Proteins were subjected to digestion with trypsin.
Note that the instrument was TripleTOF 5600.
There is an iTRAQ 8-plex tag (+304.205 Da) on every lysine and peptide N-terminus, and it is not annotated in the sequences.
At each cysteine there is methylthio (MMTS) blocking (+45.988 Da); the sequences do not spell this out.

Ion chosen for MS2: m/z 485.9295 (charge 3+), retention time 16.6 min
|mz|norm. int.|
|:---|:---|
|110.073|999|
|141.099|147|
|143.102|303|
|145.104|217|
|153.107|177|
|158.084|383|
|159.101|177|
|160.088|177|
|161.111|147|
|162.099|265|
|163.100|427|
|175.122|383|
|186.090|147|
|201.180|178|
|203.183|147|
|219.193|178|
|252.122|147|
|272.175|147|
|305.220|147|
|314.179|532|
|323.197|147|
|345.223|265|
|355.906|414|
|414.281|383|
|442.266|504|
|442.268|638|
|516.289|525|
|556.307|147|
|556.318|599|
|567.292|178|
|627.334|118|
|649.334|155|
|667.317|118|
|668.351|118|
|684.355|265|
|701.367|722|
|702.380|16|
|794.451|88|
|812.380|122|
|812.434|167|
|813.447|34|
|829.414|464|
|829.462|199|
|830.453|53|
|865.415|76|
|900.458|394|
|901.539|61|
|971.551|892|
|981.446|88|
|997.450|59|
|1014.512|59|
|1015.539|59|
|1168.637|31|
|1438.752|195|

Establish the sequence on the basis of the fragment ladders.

The precursor ion (m/z 485.9295, charge 3+) has a neutral mass of 1454.767 Da.

We read the y series from the C-terminus, starting from water plus a proton (19.018):
y1 175.122: +156.104 = R
y3 345.223: +170.101 = a gap that may be A + V, or G + L/I (this step gives no order)
y5 516.289: +171.066 = a gap that may be G + N (this step gives no order)
y7 701.367: +185.078 = a gap that may be A + N, or G + Q (this step gives no order)
y8 829.414: +128.047 = Q
y9 900.458: +71.044 = A
y10 1014.512: +114.054 = N
Spacing between the final y ion and MH+: 441.26 = H with the terminal +304.21

With a proton (1.007) as the starting point, the b ladder from the N-terminus reads:
b1 442.268: +441.261 = H with the terminal +304.21
b2 556.318: +114.050 = N
b 812.434: +256.116 = possibly Q + Q

Across the two ladders, b 812.434 to the complement of y 701.367: 57.02 = G
Across the two ladders, b 812.434 to the complement of y 516.289: 128.06 = Q

Partial sequence: HNAQGQ<gap 171.066><gap 170.101>R.

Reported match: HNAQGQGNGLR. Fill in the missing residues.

171.066 Da is GN, whose residues add up to 171.064.
170.101 Da is GL, whose residues add up to 170.106.
Peptide mass: 1454.765 Da (calculated).

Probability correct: 0.99
What each peak is: 175.12: y1, 345.22: y3, 516.29: y5, 701.37: y7, 829.41: y8, 900.46: y9, 1014.51: y10, 442.27: b1, 556.32: b2, 314.18: b3 2+, 812.43: b5, 684.36: y7-NH3, 414.28: a1, 110.07: Imm-H